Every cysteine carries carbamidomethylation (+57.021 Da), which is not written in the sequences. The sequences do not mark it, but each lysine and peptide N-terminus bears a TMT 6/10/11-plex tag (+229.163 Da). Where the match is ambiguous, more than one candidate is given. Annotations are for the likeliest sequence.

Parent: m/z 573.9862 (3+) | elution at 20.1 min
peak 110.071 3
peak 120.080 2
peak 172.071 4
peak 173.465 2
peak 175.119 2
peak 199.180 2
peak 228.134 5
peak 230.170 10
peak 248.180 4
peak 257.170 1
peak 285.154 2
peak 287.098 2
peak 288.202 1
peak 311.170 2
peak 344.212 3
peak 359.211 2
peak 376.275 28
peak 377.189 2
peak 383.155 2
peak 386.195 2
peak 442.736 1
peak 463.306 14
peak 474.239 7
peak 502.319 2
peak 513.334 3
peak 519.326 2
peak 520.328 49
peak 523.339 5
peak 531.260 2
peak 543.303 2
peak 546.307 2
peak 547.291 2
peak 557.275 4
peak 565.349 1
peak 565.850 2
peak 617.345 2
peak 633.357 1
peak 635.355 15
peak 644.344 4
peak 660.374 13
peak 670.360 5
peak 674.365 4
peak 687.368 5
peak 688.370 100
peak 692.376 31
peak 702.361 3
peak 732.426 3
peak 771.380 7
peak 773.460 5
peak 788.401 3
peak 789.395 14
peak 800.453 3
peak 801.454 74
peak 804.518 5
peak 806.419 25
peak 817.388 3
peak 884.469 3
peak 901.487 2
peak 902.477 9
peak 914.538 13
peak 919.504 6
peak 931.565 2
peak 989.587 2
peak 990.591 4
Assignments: 376.28 y1 +K; 463.31 y2 +S; 520.33 y3 +G; 635.36 y4 +D; 692.38 y5 +G; 806.42 y6 +N; 919.50 y7 +L; 359.21 b1 +E; 474.24 b2 +D; 688.37 b4 +TI; 801.45 b5 +I; 914.54 b6 +L; 502.32 y3-H2O; 617.35 y4-H2O; 674.37 y5-H2O; 788.40 y6-H2O; 789.40 y6-NH3; 901.49 y7-H2O; 902.48 y7-NH3; 557.28 b3-H2O; 670.36 b4-H2O; 547.29 a3; 660.37 a4; 773.46 a5; 172.07 int. NG; 228.13 int. LN; 285.15 int. LNG; 287.10 int. NGD; 230.17 intact tag
Top candidate: EDTIILNGDGSK
Posterior probability: 0.99
Formula: C68[13C]8H128N16[15N]2O26
Calculated mass: 1718.9456 Da
Error: -5.1 ppm
Matched intensity: 83%
From protein: Mitochondrial heat shock protein 60-like protein (CTHT_0006080, G0RYB3)
Organism: Chaetomium thermophilum
Order not shown by the fragments: T3-I4

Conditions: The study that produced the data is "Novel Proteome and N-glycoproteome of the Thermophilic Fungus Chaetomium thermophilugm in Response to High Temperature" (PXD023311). The sample originates from Thermochaetoides thermophila. Recorded for this sample: strain: CGMCC 3.17990; material: mycelium; medium: CCM medium; time: 3 days growth; temperature: 30, 50 and 55 °C mixed in one TMT set; fraction: 6. Protease for the digest: trypsin. Spectra were acquired by HCD fragmentation; the instrument was Q Exactive Plus.